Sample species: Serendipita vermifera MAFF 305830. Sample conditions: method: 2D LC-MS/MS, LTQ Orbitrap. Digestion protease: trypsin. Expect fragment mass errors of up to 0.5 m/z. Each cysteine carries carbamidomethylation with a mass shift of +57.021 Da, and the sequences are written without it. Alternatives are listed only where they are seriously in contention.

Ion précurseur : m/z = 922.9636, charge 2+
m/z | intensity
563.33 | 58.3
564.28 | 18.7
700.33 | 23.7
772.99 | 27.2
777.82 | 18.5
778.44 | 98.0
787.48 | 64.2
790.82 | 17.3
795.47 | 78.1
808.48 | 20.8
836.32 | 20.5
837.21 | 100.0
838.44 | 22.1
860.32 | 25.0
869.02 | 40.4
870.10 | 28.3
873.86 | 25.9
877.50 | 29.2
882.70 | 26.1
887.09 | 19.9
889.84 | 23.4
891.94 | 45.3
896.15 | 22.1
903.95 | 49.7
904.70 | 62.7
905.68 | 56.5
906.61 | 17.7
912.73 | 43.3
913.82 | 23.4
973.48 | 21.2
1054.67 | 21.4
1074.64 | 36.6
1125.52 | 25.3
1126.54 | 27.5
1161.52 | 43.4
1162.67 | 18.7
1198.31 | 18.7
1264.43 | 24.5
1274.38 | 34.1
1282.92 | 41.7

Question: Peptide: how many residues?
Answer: Number of residues: 18.

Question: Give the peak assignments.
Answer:
563.33,y_5
564.28,y_5 isotope
700.33,y_6
787.48,y_7
837.21,y_16^2+
973.48,y_9
1074.64,y_10
1161.52,y_11
1162.67,y_11 isotope
1274.38,y_12

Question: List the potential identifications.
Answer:
* TAPLSTLSTGESHPGFSR (very high, 99%)